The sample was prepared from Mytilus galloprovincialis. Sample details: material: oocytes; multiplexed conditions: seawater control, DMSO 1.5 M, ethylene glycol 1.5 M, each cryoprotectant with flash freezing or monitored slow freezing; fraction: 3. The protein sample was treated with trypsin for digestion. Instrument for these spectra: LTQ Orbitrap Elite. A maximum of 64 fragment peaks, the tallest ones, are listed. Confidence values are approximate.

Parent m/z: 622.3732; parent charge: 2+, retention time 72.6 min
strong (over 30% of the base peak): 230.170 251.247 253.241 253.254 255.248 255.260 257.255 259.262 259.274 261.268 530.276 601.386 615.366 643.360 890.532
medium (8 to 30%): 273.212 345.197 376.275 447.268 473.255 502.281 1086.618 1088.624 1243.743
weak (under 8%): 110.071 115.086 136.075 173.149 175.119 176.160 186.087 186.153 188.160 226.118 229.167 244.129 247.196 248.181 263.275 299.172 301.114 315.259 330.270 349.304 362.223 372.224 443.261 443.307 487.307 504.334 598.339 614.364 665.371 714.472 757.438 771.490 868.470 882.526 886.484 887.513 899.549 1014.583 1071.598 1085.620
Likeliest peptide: [+229.1629]-DQGLPQK[+229.1629]
Assignment confidence: secure
PTMs: a TMT 6/10/11-plex tag on the N-terminus and a TMT 6/10/11-plex tag on K7
Formula: C49[13C]8H96N12[15N]2O16
Monoisotopic mass: 1242.7338 Da
Mass error: -1.6 ppm
Explained intensity: 35%
Backbone bonds with an ion: 6 of 6
Protein match: Protocadherin Fat 4 (MGAL_10B050667, A0A8B6C553)
Location: 552-558
Species: Mytilus galloprovincialis
Fragment matches: intact tag = 230.170, internal-QGL = 299.172, b1+ = 345.197, y1+ = 376.275, b2+ = 473.255, y2-NH3+ = 487.307, a3+ = 502.281, y2+ = 504.334, b3+ = 530.276, y3+ = 601.386, a4+ = 615.366, b4+ = 643.360, y4+ = 714.472, y5+ = 771.490, b6+ = 868.470, y6-NH3+ = 882.526, y6+ = 899.549, precursor+ = 1243.743